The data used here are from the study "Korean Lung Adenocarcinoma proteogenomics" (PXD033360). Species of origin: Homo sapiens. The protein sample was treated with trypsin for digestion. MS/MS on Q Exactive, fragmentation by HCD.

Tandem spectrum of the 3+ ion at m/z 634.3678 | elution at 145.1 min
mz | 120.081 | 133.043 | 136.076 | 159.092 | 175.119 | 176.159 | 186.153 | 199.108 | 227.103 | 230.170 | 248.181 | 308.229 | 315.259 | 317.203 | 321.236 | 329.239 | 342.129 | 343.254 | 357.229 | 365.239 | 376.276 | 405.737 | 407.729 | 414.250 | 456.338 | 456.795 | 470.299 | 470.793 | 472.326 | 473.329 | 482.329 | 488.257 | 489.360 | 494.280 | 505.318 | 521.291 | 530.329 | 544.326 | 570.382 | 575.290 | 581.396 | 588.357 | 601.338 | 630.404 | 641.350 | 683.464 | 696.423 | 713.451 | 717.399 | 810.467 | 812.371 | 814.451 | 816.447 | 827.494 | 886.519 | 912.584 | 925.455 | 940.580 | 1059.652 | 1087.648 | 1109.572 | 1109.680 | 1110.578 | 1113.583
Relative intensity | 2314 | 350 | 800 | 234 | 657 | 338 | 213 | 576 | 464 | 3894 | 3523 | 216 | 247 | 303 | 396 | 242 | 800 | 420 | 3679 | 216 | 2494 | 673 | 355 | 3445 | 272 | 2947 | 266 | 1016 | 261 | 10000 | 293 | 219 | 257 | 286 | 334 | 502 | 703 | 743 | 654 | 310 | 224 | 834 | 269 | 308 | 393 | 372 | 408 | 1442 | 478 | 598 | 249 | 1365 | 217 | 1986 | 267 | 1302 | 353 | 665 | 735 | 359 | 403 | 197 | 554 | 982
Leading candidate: (tmt)-RLVDNIFPEDPK(tmt)
Match confidence: almost certain
Molecular formula: C81[13C]8H143N19[15N]2O24; Calculated mass: 1900.0824 Da; From protein: Protein EFR3 homolog A (EFR3A, Q14156); Protein positions: 18-29; Residues whose order the peaks leave open: R1-D4
Explained peaks: 120.081 = imm. F, 199.108 = internal PE-CO, 227.103 = internal PE, 230.170 = intact tag, 342.129 = internal PED, 357.229 = b(4)^2+, 376.276 = y(1), 405.737 = b(5)-NH3^2+, 407.729 = y(5)^2+, 414.250 = b(5)^2+, 470.793 = b(6)^2+, 473.329 = y(2), 482.329 = b(2)-NH3, 544.326 = b(7)^2+, 581.396 = b(3)-NH3, 588.357 = y(3), 696.423 = b(4)-NH3, 713.451 = b(4), 717.399 = y(4), 810.467 = b(5)-NH3, 814.451 = y(5), 827.494 = b(5), 912.584 = a(6), 940.580 = b(6), 1059.652 = a(7), 1087.648 = b(7)